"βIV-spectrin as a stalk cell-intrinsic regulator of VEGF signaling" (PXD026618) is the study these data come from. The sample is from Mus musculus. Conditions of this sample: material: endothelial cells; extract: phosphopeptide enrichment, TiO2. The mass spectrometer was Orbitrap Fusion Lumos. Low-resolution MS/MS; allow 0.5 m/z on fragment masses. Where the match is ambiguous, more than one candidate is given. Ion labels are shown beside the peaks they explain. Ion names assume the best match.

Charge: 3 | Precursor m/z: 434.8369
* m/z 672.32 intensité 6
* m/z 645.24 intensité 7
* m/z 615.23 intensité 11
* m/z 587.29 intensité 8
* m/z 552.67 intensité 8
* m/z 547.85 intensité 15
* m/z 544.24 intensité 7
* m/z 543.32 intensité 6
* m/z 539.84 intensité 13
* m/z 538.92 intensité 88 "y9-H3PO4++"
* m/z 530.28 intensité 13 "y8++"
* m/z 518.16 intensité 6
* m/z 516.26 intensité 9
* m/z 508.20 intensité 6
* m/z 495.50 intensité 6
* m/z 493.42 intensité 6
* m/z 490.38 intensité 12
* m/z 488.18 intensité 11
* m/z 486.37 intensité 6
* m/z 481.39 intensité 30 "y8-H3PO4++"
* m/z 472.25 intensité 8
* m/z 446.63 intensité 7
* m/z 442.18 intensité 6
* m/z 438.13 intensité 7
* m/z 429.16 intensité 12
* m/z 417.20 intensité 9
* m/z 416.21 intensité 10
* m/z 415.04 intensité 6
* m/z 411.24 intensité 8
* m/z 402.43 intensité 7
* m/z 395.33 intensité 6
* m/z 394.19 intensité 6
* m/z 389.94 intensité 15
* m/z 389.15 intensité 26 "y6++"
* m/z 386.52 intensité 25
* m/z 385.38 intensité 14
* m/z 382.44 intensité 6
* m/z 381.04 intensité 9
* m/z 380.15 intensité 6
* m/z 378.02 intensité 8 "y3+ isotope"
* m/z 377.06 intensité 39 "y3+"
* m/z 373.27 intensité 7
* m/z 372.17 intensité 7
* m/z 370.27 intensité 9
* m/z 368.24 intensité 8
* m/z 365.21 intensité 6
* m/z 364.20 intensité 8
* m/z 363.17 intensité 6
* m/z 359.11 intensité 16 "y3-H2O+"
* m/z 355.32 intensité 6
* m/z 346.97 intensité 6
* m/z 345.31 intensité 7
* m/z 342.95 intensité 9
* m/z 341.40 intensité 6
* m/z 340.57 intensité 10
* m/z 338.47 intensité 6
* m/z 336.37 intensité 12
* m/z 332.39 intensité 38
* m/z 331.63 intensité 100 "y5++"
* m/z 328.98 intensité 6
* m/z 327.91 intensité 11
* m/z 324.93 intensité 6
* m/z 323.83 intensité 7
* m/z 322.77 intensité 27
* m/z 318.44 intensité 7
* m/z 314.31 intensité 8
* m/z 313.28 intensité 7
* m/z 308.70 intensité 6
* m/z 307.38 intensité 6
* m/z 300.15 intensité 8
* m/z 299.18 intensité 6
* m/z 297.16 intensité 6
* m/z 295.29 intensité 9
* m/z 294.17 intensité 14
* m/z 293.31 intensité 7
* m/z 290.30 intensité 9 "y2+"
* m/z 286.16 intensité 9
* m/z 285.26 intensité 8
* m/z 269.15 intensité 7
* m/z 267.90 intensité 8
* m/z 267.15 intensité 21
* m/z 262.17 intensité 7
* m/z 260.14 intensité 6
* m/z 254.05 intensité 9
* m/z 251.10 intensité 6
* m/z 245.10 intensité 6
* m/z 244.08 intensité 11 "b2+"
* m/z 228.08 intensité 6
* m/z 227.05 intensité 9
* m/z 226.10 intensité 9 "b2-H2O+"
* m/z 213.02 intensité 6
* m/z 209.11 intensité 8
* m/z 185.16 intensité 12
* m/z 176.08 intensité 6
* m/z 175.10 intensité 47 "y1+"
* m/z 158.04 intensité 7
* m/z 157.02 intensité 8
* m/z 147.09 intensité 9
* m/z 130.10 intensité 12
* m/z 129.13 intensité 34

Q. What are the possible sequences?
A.
- KDS(+79.97)DDERSDR | 99%

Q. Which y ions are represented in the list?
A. y1, y2, y3, y5, y6 and y8.

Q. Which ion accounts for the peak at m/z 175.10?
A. m/z 175.10: y1+, the last residue (R), charge 1+.

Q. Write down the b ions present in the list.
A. b2.